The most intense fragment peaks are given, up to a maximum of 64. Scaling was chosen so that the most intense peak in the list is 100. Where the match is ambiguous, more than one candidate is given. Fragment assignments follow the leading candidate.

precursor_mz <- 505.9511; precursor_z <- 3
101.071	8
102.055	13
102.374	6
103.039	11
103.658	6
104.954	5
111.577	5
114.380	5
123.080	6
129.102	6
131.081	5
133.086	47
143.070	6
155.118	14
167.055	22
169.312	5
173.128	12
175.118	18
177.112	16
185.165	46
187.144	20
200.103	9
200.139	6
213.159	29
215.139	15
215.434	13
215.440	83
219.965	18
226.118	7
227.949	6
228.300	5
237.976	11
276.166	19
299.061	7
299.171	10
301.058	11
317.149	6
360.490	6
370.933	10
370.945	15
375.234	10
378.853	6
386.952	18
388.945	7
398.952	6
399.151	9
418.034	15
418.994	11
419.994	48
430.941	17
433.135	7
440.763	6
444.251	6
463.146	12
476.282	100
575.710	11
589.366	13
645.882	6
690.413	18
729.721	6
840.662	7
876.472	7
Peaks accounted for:
- 175.118: y1 +R
- 276.166: y2 +T
- 375.234: y3 +V
- 476.282: y4 +T
- 589.366: y5 +I
- 690.413: y6 +T
- 876.472: y8 +GE
- 213.159: b2 +VI
- 185.165: a2
- 299.171: int. VAQ
- 101.071: imm. Q
- 102.055: imm. E
Top candidate: VIVAQEGETITVTR
Certainty: 99%
Modified residues: none | Chemical formula: C65H114N18O23 | Monoisotopic mass: 1514.8304 Da | Explained intensity: 32% | From protein: Large ribosomal subunit protein uL6 (rplF, P73306) | Protein positions: 41-54

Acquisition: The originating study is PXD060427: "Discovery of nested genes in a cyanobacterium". Origin (species): Synechocystis sp. PCC 6803. The study combined ribosome profiling and deep proteomics to identify nested genes in the cyanobacterium Synechocystis sp. PCC 6803. FLAG-tagged proteins, including nested-gene products and their host-gene products, with sfGFP-FLAG as control, were expressed from a rhamnose-inducible plasmid and subjected to anti-FLAG co-immunoprecipitation in triplicate. Sample details: strain: PCC 6803 wild type; material: cells; genotype: wild type carrying rhamnose-inducible FLAG-tagged protein plasmid; medium: CD medium, high-density cultivation; time: 24 h after rhamnose induction; extract: anti-FLAG co-immunoprecipitation eluate. Proteolysis was carried out with trypsin. The mass spectrometer was Q Exactive HF. These are deconvoluted peaks, so an ion of higher charge, the precursor included, can appear at its 1+ m/z.